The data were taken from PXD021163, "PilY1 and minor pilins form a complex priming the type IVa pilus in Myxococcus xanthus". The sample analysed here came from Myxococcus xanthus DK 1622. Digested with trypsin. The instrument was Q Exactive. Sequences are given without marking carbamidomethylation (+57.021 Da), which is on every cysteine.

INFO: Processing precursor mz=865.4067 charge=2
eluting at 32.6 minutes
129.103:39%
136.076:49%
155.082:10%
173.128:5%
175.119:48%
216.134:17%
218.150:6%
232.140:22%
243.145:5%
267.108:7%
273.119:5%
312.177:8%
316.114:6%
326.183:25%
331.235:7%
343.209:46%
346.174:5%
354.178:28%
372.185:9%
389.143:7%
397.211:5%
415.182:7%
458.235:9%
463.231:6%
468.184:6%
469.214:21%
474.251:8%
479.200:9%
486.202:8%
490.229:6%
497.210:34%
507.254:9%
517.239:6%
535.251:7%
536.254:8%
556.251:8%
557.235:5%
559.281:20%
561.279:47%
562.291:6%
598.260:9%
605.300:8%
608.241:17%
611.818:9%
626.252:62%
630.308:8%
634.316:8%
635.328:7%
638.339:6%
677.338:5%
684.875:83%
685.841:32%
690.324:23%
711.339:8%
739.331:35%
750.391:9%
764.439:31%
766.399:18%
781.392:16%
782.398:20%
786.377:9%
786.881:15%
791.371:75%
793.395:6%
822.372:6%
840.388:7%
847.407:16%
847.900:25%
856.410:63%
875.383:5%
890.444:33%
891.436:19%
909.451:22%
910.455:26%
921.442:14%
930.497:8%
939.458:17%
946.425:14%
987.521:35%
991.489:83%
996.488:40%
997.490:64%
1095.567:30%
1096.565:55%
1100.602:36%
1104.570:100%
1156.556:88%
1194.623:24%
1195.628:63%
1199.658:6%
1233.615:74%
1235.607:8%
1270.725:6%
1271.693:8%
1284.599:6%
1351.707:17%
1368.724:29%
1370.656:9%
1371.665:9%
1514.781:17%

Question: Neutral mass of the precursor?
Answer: Computed: 1728.799 Da. Method: (m/z − 1.00728) × 2.

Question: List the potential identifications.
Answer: GTGGSHELTVTESMPAR (confidence 0.90)

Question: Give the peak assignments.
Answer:
y10 1104.570
y9 991.489
y7 791.371
y11 1233.615
prec-H2O^2+ 856.410
b7 626.252
y1 175.119
y5 561.279
y3 343.209
b8 739.331
b6 497.210
y8 890.444
y12^2+ 685.841
y3-NH3 326.183
y6 690.324
a6 469.214
b10 939.458
b7-H2O 608.241
y15^2+ iso1 786.881
b10-H2O 921.442
y15^2+ 786.377
a7 598.260
b6-H2O 479.200
y4 474.251
a8 711.339
b9 840.388
int. HE 267.108
b9-H2O 822.372
b4 273.119